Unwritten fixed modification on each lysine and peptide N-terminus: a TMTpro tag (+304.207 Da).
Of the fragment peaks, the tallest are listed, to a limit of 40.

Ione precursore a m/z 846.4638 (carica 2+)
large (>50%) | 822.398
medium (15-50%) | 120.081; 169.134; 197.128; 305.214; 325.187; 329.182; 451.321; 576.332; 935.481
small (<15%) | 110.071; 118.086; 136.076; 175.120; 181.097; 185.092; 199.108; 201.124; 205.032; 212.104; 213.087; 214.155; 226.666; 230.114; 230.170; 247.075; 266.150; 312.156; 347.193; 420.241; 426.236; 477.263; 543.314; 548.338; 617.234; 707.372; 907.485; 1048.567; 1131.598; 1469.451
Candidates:
* DGVMDLLTPVQTV: high, 99%
Modifications: only the fixed ones | Calculated monoisotopic mass: 1690.9136 Da | Share of listed intensity explained: 78% | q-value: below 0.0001 | From protein: Probable proline--tRNA ligase, mitochondrial (PARS2, Q7L3T8) | Taxon: Homo sapiens | Precursor neutral mass: 1690.913 Da | Residues the ladder does not order: P9-V10, Q11-T12
Ions assigned: 118.086 -> y1, 169.134 -> PV-CO internal, 181.097 -> TP-H2O internal, 197.128 -> PV internal, 199.108 -> TP internal, 201.124 -> y2-H2O, 212.104 -> QT-H2O internal, 230.114 -> QT internal, 247.075 -> MD internal, 305.214 -> whole tag, 325.187 -> PVQ internal, 329.182 -> y3-H2O, 347.193 -> y3, 420.241 -> b1, 426.236 -> TPVQ internal, 477.263 -> b2, 543.314 -> y5, 548.338 -> a3, 576.332 -> b3, 707.372 -> b4, 822.398 -> b5, 907.485 -> a6, 935.481 -> b6, 1048.567 -> b7, 1131.598 -> b8-H2O

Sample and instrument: organism=Homo sapiens. Experimental condition: strain: LNCaP; material: nuclear lysate. Proteins were proteolysed with trypsin. The mass spectrometer used was Orbitrap Exploris 480, with HCD as the fragmentation method.